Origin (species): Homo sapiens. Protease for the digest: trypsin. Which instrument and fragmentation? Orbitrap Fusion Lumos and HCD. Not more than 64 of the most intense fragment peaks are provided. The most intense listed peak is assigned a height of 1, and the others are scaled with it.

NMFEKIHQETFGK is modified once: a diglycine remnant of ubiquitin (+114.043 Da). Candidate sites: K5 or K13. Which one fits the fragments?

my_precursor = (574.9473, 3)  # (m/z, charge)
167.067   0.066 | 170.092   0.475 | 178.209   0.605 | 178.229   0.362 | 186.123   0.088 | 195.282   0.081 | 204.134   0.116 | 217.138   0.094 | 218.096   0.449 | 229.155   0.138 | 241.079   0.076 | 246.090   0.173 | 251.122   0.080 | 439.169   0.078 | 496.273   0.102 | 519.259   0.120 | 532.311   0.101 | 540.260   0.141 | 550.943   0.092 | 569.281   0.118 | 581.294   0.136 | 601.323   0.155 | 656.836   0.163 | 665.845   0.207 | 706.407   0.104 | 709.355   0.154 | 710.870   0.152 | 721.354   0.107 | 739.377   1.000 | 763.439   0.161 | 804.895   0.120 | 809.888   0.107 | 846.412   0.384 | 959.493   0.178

K5 carries the modification: NMFEK(gg)IHQETFGK. Localization to K5 is in line with y6 at 709.355, y7 at 846.412 and y8 at 959.493; localization to K13 is not.

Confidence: almost certain
Ions assigned:
- 204.134: y2
- 581.294: y5
- 709.355: y6
- 846.412: y7
- 959.493: y8
- 601.323: y9^2+
- 665.845: y10^2+
- 739.377: y11^2+
- 804.895: y12^2+
- 246.090: b2
- 186.123: y2-H2O
- 656.836: y10-H2O^2+
- 218.096: a2
- 569.281: parent-NH3^3+
- 519.259: internal FEK(gg)